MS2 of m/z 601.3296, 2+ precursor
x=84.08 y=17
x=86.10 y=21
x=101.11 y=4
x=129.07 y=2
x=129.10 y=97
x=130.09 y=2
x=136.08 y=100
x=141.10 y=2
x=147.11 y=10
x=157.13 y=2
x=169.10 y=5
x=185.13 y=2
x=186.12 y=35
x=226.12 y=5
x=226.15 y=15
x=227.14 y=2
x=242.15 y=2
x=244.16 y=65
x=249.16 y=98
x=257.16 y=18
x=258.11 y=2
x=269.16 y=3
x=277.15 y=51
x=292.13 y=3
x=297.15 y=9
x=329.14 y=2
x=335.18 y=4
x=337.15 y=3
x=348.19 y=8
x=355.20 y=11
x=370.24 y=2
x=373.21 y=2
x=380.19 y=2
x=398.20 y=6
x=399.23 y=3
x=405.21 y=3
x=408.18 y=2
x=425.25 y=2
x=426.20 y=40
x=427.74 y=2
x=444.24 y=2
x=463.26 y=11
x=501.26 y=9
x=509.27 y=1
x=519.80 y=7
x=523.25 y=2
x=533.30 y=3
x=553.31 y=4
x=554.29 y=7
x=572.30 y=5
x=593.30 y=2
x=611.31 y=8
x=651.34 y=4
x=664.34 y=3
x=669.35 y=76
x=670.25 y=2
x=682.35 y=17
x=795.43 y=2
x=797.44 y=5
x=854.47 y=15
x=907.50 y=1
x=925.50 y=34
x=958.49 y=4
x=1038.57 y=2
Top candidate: YLAGKPAGAEPK
Confidence: 99%
Close rivals: nothing close
Mods: none; Formula: C55H88N14O16; Calculated mass: 1200.6503 Da; Intensity explained: 93%; Backbone bonds with an ion: 11 of 11; From protein: Putative Ferredoxin-NADP(+) reductase (NITMOv2_2087, A0A0K2GCC5); Location: 379-390; Precursor neutral mass: 1200.645 Da; Residues whose order the peaks leave open: none
Assigned peaks: 84.08 is imm(K-NH3), 86.10 is imm(L/I), 101.11 is imm(K), 129.07 is int. AG, 129.10 is y1-H2O+, 130.09 is y1-NH3+, 136.08 is imm(Y), 141.10 is int. PA-CO, 147.11 is y1+, 157.13 is int. LA-CO, 169.10 is int. PA, 185.13 is int. LA, 186.12 is int. GK, 226.12 is int. PAG, 226.15 is y2-H2O+, 227.14 is y2-NH3+, 242.15 is int. LAG, 244.16 is y2+, 249.16 is a2+, 257.16 is int. AGK, 258.11 is int. GAE, 277.15 is b2+, 297.15 is int. PAGA, 329.14 is int. AGAE, 335.18 is y7++, 348.19 is b3+, 355.20 is y3-H2O+, 370.24 is int. LAGK, 373.21 is y3+, 399.23 is y8++, 405.21 is b4+, 426.20 is int. PAGAE, 427.74 is y9++, 444.24 is y4+, 463.26 is y10++, 501.26 is y5+, 519.80 is y11++, 523.25 is int. PAGAEP, 533.30 is b5+, 554.29 is y6-H2O+, 572.30 is y6+, 651.34 is y7-H2O+, 669.35 is y7+, 797.44 is y8+, 854.47 is y9+, 907.50 is y10-H2O+, 925.50 is y10+, 958.49 is b10+

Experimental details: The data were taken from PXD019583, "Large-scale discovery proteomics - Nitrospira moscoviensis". Species sampled: Nitrospira moscoviensis. Sample details: run type: fraction series; strain: M-1; genome: NZ_CP011801.1; material: cells; medium: NOB mineral salts medium with nitrite; setting: membrane bioreactor, steady state; extract: soluble protein fraction, high pH reversed-phase fractionated; fraction: high pH fraction 3. Proteins were cut into peptides with trypsin. Instrument for these spectra: Q Exactive.